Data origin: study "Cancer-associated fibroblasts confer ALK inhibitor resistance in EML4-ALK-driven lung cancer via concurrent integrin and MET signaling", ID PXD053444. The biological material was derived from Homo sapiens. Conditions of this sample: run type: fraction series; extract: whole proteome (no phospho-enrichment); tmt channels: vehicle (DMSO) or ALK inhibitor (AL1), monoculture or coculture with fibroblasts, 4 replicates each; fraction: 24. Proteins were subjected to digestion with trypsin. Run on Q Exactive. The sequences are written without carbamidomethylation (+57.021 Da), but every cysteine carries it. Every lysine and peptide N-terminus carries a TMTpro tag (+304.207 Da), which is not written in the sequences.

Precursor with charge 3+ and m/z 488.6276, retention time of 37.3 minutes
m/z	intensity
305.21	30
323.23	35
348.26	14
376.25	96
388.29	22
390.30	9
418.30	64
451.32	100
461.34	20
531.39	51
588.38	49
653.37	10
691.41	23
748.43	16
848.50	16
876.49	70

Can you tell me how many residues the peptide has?
7 residues.

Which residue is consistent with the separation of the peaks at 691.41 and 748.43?
The residue matching the gap of 57.02 is glycine (G), residue mass 57.02.

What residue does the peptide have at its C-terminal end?
Lysine [K].

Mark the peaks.
451.32 (y1); 588.38 (y2); 418.30 (b1); 531.39 (b2); 691.41 (b3); 748.43 (b4); 876.49 (b5); 390.30 (a1); 848.50 (a5); 305.21 (cleaved tag)

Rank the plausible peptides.
LLCGQHK
ID confidence: confident, 99%
Lower-ranked matches: none

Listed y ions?
y1 and y2.